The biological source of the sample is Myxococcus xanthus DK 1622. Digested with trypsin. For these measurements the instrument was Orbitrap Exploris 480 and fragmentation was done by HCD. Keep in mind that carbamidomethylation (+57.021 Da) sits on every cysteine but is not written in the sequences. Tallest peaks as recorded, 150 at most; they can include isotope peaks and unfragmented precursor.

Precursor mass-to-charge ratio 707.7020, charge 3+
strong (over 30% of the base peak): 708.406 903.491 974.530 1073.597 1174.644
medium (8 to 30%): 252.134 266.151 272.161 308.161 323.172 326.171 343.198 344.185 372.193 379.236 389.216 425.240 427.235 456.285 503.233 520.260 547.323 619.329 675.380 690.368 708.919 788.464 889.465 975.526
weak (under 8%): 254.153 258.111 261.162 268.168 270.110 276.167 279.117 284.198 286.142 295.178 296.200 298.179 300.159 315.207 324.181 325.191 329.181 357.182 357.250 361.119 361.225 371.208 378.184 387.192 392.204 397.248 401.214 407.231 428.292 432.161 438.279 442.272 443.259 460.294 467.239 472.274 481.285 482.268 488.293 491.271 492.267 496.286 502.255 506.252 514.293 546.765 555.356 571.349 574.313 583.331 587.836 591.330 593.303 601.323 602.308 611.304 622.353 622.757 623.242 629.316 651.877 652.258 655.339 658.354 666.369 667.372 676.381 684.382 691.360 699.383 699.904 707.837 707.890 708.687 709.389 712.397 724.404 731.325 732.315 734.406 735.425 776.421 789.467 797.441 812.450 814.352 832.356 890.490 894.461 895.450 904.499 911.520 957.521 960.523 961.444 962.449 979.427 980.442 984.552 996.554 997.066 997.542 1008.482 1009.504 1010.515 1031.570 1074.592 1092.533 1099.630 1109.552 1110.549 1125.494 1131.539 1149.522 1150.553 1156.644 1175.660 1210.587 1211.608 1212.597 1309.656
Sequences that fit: {"TGLAIVAGEVTTNCYVDIPK": "90%"}
Molecular formula: C93H153N23O31S; Matched intensity: 11%; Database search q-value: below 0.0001; From protein: S-adenosylmethionine synthase (metK, Q1CY83); Position in protein: 49-68; Species: Myxococcus xanthus; Residues whose order the peaks leave open: T1-L3, A7-E9, N13-C14, I18-K20
Ion assignments:
y3: 357.25
y4: 472.27
y5: 571.35
y6: 734.41
y8: 1008.48
y9: 1109.55
y10: 1210.59
y11: 1309.66
y11^2: 655.34
b3: 272.16
b4: 343.20
b5: 456.29
b6: 555.36
b9: 812.45
b10: 911.52
y9-NH3^2: 546.77
b3-H2O: 254.15
b4-H2O: 325.19
b5-H2O: 438.28
y9 13C: 1110.55